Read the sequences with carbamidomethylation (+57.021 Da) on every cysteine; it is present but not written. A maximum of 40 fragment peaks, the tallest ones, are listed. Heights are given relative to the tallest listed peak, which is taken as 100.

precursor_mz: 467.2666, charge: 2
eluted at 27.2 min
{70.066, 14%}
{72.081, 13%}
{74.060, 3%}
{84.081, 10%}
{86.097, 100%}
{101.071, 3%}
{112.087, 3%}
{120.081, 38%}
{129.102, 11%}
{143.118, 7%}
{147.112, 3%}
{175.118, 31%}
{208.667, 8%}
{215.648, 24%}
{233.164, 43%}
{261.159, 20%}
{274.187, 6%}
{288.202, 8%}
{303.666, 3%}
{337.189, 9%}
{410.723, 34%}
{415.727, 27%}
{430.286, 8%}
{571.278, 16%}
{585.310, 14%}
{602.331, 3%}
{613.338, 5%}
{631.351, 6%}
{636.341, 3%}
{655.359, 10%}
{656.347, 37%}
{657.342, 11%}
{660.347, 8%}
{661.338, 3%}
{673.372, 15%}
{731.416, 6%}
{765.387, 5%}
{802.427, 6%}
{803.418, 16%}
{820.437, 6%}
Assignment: IFAGDRVR
How sure: secure, 99%
Runners-up: n/a
Elemental formula: C41H68N14O11
Monoisotopic mass: 932.5192 Da
Precursor mass error: -0.6 ppm
Explained intensity: 70%
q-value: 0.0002
Order not shown by the fragments: G4-D5
Peak labels:
immonium L/I 86.10
a2 233.16
immonium F 120.08
y6-NH3 656.35
y7²⁺ 410.72
y1 175.12
b2 261.16
y7-NH3 803.42
y6 673.37
y5-NH3 585.31
immonium V 72.08
y6-H2O 655.36
y6²⁺ 337.19
b6 660.35
y3 430.29
y2 274.19
y7 820.44
y7-H2O 802.43
immonium R-NH3 112.09
y5 602.33

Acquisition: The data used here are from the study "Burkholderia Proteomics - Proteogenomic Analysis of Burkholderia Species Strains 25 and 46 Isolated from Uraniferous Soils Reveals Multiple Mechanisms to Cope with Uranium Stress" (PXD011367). Sample origin: Burkholderia sp. H5.7(2011). Sample details: strain: SRS-46; genome: SAMN08567954; material: cells; treatment: uranyl nitrate; dose: 1000 µM uranium; time: 1 day; medium: 4 M medium with 0.04% yeast extract. Enzymatic digestion was performed using trypsin. Measured on Q Exactive.